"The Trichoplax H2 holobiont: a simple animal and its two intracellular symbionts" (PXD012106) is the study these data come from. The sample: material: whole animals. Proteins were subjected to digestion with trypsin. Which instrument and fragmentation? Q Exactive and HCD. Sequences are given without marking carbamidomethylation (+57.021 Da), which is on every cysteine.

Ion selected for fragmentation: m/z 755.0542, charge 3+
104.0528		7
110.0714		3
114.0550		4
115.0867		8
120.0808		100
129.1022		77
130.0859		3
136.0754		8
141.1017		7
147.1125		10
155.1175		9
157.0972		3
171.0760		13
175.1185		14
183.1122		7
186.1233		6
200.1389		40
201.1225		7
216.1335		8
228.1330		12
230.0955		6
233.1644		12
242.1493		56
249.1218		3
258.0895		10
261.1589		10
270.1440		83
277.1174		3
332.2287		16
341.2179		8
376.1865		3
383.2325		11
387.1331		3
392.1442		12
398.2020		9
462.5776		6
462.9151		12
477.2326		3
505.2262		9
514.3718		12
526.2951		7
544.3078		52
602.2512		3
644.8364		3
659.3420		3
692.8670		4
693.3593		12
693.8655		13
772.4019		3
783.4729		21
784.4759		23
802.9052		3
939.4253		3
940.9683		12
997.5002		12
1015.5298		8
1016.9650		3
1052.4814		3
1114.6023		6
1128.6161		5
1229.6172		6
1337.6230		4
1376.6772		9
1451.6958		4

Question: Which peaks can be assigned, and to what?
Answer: y1 +K (147.1125), y3 +GK (332.2287), y5 +PD (544.3078), y9 (1015.5298), y10 +V (1114.6023), y11 +D (1229.6172), y16^2 (940.9683), y17^2 +L (997.5002), b1 +(+42.01)-A (114.0550), b2 +G (171.0760), b3 +V (270.1440), b4 +L (383.2325), b6 +FE (659.3420), b14^2 (802.9052), y1-H2O (129.1022), y1-NH3 (130.0859), y5-H2O (526.2951), a3 (242.1493), internal GV (157.0972), internal GK (186.1233), internal LF-CO (233.1644), internal FE-CO (249.1218), internal LF (261.1589), internal FE (277.1174), internal DIF (376.1865), internal FED (392.1442), internal PDGK (398.2020), internal LFED (505.2262), Imm-F (120.0808)

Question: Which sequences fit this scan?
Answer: (+42.01)-AGVLFEDIFDVKDIDPDGKK (99%)

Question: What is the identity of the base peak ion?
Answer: m/z 120.0808 corresponds to Imm-F, i.e. the immonium ion of phenylalanine.